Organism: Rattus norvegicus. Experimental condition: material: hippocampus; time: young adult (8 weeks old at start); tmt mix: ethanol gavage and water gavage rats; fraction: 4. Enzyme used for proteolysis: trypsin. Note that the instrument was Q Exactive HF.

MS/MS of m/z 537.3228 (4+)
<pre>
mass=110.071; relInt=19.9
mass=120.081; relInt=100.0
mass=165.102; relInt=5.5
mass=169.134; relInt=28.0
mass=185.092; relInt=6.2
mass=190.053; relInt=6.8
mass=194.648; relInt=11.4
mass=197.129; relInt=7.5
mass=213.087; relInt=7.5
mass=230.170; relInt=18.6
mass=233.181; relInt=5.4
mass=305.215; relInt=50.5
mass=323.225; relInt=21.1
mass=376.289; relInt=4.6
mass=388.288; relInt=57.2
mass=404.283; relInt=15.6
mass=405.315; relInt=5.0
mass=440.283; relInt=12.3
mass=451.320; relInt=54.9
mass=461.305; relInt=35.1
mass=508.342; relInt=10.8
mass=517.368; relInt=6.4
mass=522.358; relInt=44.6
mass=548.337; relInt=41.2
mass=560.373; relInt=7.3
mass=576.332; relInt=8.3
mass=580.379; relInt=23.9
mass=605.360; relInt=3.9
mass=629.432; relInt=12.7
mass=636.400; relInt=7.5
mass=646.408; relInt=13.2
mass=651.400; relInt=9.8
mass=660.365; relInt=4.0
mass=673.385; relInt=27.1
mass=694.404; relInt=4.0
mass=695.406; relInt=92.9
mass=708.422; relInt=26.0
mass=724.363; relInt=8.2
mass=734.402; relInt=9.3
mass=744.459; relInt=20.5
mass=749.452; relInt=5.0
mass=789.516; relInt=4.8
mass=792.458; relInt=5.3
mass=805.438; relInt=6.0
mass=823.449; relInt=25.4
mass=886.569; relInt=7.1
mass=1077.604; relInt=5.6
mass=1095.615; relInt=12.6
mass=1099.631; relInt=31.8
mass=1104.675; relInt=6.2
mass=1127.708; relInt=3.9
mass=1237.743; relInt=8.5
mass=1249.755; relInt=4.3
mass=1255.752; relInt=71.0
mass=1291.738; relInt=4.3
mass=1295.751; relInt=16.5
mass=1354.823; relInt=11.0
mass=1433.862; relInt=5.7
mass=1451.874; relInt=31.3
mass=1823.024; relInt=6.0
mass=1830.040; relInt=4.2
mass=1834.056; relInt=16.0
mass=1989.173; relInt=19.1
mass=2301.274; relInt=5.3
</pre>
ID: FK(+304.21)DPVK(+304.21)DGEAK(+304.21)
Match probability: 99%
Chemical formula: C79[13C]21H163N17[15N]6O27
Calculated monoisotopic mass: 2145.2615 Da
Mass error: +0.3 ppm
Share of listed intensity explained: 60%
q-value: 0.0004
Source protein: V-type proton ATPase catalytic subunit A (Atp6v1a, A0A1W2Q641)
Protein's organism: Rattus norvegicus
Measured neutral mass: 2145.262 Da
Stretches of unproven order: F1-K2
Interpreted peaks: 120.081 [imm. F], 695.406 [b3], 1255.752 [y6], 451.320 [y1], 305.215 [tag ion], 522.358 [y2], 548.337 [int(K(+304.21)D)], 1451.874 [y8], 169.134 [int(PV-CO)], 708.422 [y4], 823.449 [y5], 580.379 [b2], 744.459 [int(K(+304.21)DPV)], 629.432 [int(PVK(+304.21))], 1354.823 [y7], 651.400 [y3], 734.402 [int(K(+304.21)DGE)], 1237.743 [y6-H2O], 213.087 [int(DP)], 197.129 [int(PV)], 185.092 [int(DP-CO)], 805.438 [y5-H2O], 1433.862 [y8-H2O], 792.458 [b4], 605.360 [int(K(+304.21)DG)]